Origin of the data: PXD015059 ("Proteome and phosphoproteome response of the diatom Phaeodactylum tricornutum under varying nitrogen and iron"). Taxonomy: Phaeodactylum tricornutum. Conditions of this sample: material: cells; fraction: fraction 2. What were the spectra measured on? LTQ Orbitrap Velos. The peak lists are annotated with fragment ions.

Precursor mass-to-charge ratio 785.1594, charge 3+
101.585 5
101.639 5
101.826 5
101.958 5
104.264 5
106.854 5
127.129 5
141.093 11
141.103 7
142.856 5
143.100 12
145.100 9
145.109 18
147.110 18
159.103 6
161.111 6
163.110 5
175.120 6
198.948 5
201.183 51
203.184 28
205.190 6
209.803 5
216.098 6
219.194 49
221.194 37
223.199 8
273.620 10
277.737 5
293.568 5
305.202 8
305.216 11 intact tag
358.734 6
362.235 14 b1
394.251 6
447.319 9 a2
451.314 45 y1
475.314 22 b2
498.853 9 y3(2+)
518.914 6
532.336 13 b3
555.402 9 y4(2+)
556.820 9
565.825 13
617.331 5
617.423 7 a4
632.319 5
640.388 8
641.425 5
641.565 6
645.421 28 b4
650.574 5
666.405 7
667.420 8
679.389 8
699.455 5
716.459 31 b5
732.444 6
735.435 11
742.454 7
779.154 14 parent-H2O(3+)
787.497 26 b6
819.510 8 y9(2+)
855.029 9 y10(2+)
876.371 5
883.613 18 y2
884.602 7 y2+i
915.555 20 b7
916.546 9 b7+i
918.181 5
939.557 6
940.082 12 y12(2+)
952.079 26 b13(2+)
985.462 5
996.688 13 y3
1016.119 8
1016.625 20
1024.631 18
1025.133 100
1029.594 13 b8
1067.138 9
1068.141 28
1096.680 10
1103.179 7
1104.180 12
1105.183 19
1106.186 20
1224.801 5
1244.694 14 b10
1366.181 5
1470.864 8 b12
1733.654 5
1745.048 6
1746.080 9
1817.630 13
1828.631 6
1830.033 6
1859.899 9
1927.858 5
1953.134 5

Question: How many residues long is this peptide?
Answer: 14 residues long.

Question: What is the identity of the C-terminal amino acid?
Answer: It is lysine (K).

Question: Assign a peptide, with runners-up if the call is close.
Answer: [iTRAQ8plex]-GLGLAAQNTNLLK[iTRAQ8plex]K[iTRAQ8plex] (very high)

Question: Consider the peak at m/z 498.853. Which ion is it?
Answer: m/z 498.853, ion y3(2+), the last 3 residues (LKK), charge 2+.

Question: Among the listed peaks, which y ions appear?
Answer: y1, y2, y3, y4, y9, y10 and y12.

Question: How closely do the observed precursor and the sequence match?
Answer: Calculated m/z: 785.1613; error: -2.4 ppm.

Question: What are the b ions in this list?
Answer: b1, b2, b3, b4, b5, b6, b7, b8, b10, b12 and b13.